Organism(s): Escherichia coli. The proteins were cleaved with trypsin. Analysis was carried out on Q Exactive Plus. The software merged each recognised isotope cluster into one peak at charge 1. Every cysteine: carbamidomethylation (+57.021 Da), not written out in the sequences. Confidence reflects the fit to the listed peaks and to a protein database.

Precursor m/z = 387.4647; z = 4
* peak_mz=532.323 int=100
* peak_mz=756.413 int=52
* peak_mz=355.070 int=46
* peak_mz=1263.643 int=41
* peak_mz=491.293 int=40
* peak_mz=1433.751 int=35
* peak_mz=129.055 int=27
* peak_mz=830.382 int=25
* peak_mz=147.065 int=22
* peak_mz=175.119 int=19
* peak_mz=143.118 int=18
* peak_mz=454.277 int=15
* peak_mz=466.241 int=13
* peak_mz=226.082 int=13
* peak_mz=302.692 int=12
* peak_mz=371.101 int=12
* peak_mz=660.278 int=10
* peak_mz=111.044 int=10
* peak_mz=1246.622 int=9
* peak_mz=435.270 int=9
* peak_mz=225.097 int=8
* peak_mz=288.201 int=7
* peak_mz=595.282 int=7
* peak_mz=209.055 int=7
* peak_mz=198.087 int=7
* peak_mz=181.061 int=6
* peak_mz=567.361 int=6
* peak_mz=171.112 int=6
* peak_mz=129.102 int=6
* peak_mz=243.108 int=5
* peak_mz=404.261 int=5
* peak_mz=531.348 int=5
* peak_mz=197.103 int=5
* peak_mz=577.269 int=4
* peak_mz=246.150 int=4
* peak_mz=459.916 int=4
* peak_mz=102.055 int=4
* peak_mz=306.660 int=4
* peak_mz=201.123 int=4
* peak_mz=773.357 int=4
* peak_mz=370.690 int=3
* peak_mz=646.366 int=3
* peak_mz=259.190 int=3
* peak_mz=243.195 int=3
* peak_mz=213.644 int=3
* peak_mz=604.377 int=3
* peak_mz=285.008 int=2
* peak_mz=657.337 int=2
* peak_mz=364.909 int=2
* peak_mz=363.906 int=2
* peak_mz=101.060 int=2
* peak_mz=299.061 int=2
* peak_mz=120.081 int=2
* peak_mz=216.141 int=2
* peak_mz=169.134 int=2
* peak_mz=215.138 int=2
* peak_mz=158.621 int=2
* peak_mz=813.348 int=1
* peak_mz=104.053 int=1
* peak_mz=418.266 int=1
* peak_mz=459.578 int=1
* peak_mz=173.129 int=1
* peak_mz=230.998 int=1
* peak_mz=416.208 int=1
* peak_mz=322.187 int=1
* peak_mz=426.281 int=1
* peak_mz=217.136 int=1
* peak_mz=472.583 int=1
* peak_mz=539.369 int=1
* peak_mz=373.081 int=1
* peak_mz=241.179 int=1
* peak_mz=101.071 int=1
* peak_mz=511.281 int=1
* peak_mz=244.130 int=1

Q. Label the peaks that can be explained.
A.
  175.12 y1
  404.26 y3
  491.29 y4
  246.15 y4 2+
  604.38 y5
  302.69 y5 2+
  1263.64 y10
  459.58 y11 3+
  1433.75 y12
  171.11 b2
  1246.62 y10-NH3
  143.12 a2
  101.07 imm(Q)
  102.06 imm(E)
  104.05 imm(M)

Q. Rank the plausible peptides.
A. LGLMREQDISTKR (99%)

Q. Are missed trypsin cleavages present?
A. Total missed: 2 (after R5 and K12).

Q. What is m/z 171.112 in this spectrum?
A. What appears at m/z 171.112 is b2, namely the first 2 residues (LG), charge 1+.

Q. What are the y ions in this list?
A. y1, y3, y4, y5, y10, y11 and y12.

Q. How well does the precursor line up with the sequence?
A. Theory gives m/z 387.4647; the error is then 0.0 ppm.